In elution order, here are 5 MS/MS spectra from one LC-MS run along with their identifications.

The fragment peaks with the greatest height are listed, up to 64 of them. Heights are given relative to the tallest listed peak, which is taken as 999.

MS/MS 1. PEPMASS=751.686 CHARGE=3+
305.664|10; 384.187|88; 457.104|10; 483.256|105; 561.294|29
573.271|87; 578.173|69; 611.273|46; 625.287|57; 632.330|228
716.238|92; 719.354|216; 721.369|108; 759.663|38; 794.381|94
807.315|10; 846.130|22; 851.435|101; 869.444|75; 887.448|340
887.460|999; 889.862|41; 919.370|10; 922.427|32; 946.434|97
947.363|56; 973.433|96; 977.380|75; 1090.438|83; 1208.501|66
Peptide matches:
- MLVDGGVEYEDGTPASASQQAK - 90%
Labelled peaks: 561.294: y5, 573.271: b6, 632.330: y6, 719.354: y7, 869.444: y9-H2O, 887.460: y9, 946.434: b9-H2O, 1208.501: b11

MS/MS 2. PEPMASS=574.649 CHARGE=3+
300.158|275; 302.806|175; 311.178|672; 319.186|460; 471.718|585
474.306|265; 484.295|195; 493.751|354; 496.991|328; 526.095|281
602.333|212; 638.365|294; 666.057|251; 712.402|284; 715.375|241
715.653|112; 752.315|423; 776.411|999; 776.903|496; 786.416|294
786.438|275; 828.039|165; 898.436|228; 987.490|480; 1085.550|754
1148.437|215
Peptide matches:
- AVEAPKGEFGVYLVSR - 90%
Labelled peaks: 300.158: b3, 319.186: y5^2+, 474.306: y4, 493.751: b10^2+, 776.411: y14^2+, 1085.550: b11

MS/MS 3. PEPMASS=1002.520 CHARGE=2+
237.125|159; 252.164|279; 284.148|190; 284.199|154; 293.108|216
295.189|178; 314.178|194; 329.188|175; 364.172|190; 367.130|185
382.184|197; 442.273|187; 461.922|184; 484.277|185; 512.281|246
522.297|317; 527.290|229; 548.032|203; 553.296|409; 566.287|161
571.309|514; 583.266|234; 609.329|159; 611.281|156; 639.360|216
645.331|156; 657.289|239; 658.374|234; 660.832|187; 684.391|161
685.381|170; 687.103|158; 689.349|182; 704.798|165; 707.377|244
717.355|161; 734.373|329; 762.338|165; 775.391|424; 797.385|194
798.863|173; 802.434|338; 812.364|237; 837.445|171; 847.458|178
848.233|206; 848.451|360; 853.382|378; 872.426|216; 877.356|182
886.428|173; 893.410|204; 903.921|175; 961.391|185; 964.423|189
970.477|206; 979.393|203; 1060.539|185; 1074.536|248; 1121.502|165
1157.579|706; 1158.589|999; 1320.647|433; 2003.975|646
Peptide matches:
- SIAELGIYPAVDPLDSTSR - 90%
Labelled peaks: 284.199: internal LGI, 553.296: b6-H2O, 571.309: b6, 660.832: y12^2+, 684.391: b7, 717.355: y13^2+, 775.391: y7, 802.434: y15^2+, 847.458: b8, 872.426: y8-H2O, 1060.539: y10, 1157.579: y11, 1158.589: y11 13C, 1320.647: y12

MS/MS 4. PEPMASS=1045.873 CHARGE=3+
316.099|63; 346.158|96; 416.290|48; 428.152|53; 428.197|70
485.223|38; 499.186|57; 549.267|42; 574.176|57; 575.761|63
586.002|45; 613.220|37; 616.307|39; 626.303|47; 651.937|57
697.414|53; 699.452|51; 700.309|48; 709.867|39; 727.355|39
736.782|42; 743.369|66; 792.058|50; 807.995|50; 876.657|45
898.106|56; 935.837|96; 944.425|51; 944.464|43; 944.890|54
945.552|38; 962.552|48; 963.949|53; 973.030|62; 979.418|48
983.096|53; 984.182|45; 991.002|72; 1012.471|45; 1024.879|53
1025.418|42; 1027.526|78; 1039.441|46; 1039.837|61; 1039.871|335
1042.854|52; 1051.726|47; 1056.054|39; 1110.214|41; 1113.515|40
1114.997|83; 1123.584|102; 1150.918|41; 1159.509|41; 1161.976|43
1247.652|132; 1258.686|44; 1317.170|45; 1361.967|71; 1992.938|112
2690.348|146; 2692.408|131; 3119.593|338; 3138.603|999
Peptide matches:
- QGM(ox)LPVTFANPADYDKIDPTDTISIVGLK - 90%
Labelled peaks: 316.099: b3-NH3, 416.290: y4, 428.197: b4-H2O, 743.369: b7, 944.464: b9-NH3, 945.552: y9, 1039.871: prec-H2O^3+, 1123.584: y21^2+, 1247.652: y23^2+, 1258.686: y12, 1992.938: b18, 2690.348: y25

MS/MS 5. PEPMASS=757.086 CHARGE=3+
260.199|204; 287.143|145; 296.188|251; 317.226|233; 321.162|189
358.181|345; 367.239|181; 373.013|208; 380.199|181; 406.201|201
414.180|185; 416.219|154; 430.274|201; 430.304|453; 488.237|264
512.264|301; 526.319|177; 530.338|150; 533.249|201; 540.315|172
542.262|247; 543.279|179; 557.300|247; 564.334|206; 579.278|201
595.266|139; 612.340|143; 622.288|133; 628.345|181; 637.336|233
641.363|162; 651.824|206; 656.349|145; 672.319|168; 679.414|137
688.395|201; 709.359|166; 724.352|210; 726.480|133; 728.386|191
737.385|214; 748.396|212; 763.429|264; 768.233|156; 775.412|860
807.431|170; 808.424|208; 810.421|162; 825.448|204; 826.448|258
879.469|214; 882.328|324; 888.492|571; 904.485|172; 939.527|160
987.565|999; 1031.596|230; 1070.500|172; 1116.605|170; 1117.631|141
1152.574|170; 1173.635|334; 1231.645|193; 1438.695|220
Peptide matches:
- ANLQDIAVLTGGEVISEELGLK - 90%
Labelled peaks: 260.199: y2, 430.304: y4, 542.262: b5, 637.336: b6-H2O, 688.395: y6, 709.359: b7-NH3, 763.429: y15-H2O^2+, 775.412: y7, 807.431: b8-H2O, 808.424: b8-NH3, 825.448: b8, 888.492: y8, 987.565: y9, 1116.605: y10, 1173.635: y11

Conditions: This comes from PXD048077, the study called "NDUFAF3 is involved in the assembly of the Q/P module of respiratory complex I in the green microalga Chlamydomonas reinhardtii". This sample is of Chlamydomonas reinhardtii origin. Recorded for this sample: material: purified mitochondria; extract: immunoprecipitation eluate. Digestion protease: trypsin. MS used: Q Exactive.